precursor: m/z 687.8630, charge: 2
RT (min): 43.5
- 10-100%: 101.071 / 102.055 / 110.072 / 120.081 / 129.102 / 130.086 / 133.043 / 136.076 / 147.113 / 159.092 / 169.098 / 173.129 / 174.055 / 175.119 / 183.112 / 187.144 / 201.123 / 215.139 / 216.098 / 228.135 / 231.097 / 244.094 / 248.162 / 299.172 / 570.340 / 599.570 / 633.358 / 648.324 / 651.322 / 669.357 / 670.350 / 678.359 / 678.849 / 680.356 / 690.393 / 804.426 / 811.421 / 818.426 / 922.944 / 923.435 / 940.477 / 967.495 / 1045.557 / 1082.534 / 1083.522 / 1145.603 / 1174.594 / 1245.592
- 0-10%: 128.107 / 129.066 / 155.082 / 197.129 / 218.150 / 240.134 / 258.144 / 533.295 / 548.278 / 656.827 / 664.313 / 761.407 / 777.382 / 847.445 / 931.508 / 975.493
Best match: VTENLGLDSEVAK - almost certain
Modified residues: none | Formula: C58H99N15O23 | Precursor error: +5.5 ppm | Matched intensity: 36% | Bonds covered: 9 of 12 | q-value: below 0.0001 | Protein: Contactin-associated protein-like 5 (CNTNAP5, Q8WYK1) | Position in protein: 1143-1155 | Protein's organism: Homo sapiens | Neutral mass: 1373.711 Da
Peak labels:
- E immonium, 102.055
- y1-H2O, 129.102
- y1-NH3, 130.086
- y1, 147.113
- a2, 173.129
- b2-H2O, 183.112
- b2, 201.123
- y2, 218.150
- y5, 533.295
- y6, 648.324
- p-H2O++, 678.849
- y7, 761.407
- y8, 818.426
- y9, 931.508
- y10, 1045.557
- y11, 1174.594

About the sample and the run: Species in the dataset: Homo sapiens and Mus musculus. PSD fractionation (sucrose/Triton/deoxycholate) or antibody immunoprecipitation from cortex lysate; SDS-PAGE, gel slices trypsin-digested, peptides extracted, stage-tip desalting; nanoLC (EASY-nLC1200) on Q Exactive Plus Orbitrap. Recorded for this sample: strain: hiPSC-derived induced neurons; material: induced neurons; time: 3 weeks; extract: postsynaptic density fraction. Proteins were subjected to digestion with trypsin. These are HCD spectra.